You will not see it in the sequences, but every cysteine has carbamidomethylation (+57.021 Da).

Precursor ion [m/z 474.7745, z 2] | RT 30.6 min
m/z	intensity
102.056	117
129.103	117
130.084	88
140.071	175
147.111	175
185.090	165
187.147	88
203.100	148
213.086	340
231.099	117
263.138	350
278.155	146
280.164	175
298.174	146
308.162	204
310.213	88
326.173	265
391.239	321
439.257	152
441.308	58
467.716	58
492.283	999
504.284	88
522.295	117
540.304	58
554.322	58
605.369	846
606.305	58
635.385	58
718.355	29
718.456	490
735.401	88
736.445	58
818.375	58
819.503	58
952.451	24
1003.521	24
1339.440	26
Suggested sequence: ETILTLMK [99%]
Chemical formula: C42H77N9O13S; Monoisotopic mass: 947.5362 Da; Bonds covered: 7 of 7; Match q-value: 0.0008; Order taken from the database: none
Marked peaks:
| m/z | ion |
|---|---|
| 102.056 | a_1 |
| 129.103 | y_1-18 |
| 130.084 | y_1-17 |
| 147.111 | y_1 |
| 203.100 | a_2 |
| 213.086 | b_2-18 |
| 231.099 | b_2 |
| 278.155 | y_2 |
| 326.173 | b_3-18 |
| 391.239 | y_3 |
| 439.257 | b_4-18 |
| 441.308 | internal ILTL |
| 492.283 | y_4 |
| 540.304 | b_5-18 |
| 605.369 | y_5 |
| 718.456 | y_6 |
| 819.503 | y_7 |

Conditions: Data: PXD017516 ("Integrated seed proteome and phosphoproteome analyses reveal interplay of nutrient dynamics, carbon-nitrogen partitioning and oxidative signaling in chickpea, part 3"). Biological source: Cicer arietinum. Phenol extraction with methanolic ammonium acetate precipitation, TFE-based in-solution trypsin digestion, TiO2 phosphopeptide enrichment; LC-MS/MS on TripleTOF 6600. Enzyme used for proteolysis: trypsin. Run on TripleTOF 6600.